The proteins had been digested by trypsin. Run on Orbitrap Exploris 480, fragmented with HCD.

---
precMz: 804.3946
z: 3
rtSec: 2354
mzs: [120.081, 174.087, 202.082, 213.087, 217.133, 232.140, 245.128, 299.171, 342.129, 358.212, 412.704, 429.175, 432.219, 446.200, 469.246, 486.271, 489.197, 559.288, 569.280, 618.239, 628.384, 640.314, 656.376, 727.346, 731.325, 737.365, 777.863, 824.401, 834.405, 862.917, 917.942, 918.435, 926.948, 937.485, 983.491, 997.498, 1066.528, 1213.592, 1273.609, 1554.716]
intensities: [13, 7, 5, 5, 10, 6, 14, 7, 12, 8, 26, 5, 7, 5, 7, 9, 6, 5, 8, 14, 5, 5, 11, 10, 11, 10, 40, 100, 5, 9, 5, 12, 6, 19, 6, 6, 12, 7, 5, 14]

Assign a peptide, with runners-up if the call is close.
NSPFLQGLPDEFELPSAHAEGR
Estimated probability: 99%

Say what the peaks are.
120.081 is F immonium | 174.087 is a2 | 202.082 is b2 | 213.087 is int. PD | 217.133 is int. PF-CO | 232.140 is y2 | 245.128 is int. PF | 299.171 is int. LQG | 342.129 is int. PDE | 358.212 is int. PFL | 412.704 is y8²⁺ | 429.175 is b4-NH3 | 432.219 is y4 | 446.200 is b4 | 469.246 is y9²⁺ | 486.271 is int. PFLQ | 489.197 is int. PDEF | 559.288 is b5 | 569.280 is y5 | 618.239 is int. PDEFE | 640.314 is y6 | 656.376 is int. PFLQGL | 727.346 is y7 | 731.325 is int. PDEFEL | 737.365 is y20³⁺ | 777.863 is y14²⁺ | 824.401 is y8 | 834.405 is y15²⁺ | 862.917 is y16²⁺ | 917.942 is y17-H2O²⁺ | 918.435 is y17-NH3²⁺ | 926.948 is y17²⁺ | 937.485 is y9 | 983.491 is y18²⁺ | 1066.528 is y10 | 1213.592 is y11 | 1554.716 is y14